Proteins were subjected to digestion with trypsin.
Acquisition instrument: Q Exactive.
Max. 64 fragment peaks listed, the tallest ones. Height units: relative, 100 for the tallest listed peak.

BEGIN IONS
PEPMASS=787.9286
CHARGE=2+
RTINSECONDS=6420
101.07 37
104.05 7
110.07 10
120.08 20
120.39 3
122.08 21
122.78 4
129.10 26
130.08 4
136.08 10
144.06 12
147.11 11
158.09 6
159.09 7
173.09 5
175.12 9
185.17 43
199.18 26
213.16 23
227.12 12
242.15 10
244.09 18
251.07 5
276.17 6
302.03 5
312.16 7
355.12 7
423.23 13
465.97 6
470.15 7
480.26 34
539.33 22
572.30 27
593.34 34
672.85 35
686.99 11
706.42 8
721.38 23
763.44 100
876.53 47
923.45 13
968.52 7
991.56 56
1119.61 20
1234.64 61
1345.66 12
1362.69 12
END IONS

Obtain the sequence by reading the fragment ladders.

Taking the precursor at m/z 787.9286 with its charge of 2+, we get a neutral mass of 1573.843 Da.

y series, read from the C-terminus, starting from water plus a proton (19.018):
y1 175.12: +156.10 = R
y2 276.17: +101.05 = T
y3 423.23: +147.06 = F
y4 480.26: +57.03 = G
y5 593.34: +113.08 = L/I
y6 706.42: +113.08 = L/I
y7 763.44: +57.02 = G
y8 876.53: +113.09 = L/I
y9 991.56: +115.03 = D
y10 1119.61: +128.05 = Q
y11 1234.64: +115.03 = D
y12 1362.69: +128.05 = Q
MH+ exceeds the last y ion by 212.16, corresponding to a gap that could be L/I + V

Partial sequence: [212.16 Da]QDQDLGLLGFTR. L is written for L/I.

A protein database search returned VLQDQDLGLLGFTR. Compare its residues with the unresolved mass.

VL weighs 212.152, for the gap of 212.16.
Whole peptide: calculated 1573.846 Da, measured 1573.843.

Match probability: 99%
Ions assigned:
y_7: 763.44
y_11: 1234.64
y_9: 991.56
y_8: 876.53
a_2: 185.17
imm Q: 101.07
y_12-H2O++: 672.85
y_5: 593.34
y_4: 480.26
b_2: 213.16
imm F: 120.08
y_10: 1119.61
internal-QD: 244.09
y_3: 423.23
y_12-NH3: 1345.66
y_12: 1362.69
internal-LQ: 242.15
y_1: 175.12
y_6: 706.42
y_1-NH3: 158.09
y_2: 276.17